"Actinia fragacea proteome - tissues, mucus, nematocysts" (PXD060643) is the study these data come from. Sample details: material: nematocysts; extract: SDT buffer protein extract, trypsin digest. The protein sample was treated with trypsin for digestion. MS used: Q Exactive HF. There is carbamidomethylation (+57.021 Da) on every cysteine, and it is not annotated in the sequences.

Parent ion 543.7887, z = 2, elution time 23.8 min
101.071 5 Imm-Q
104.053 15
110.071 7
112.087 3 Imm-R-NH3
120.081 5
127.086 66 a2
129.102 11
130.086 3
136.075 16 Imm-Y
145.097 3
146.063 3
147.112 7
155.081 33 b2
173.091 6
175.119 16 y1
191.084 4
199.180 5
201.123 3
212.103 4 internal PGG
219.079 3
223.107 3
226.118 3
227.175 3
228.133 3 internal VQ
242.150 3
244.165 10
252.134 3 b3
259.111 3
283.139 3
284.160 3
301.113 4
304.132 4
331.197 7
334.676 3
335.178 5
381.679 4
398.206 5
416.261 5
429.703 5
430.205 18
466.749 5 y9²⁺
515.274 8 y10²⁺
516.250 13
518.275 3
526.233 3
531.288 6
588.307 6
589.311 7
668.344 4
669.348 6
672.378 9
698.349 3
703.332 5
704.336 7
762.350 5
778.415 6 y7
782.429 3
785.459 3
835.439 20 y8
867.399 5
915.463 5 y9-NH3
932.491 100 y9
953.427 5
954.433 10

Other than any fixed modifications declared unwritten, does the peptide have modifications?
No, nothing to report.

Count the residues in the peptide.
The peptide is 11 residues long.

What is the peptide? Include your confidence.
GPPGGGVQYVR
Certainty: 99%
Alternative assignments: none close

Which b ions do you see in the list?
b2 and b3.

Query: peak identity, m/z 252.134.
The ion observed at m/z 252.134 is b3. It represents the first 3 residues (GPP), charge 1+.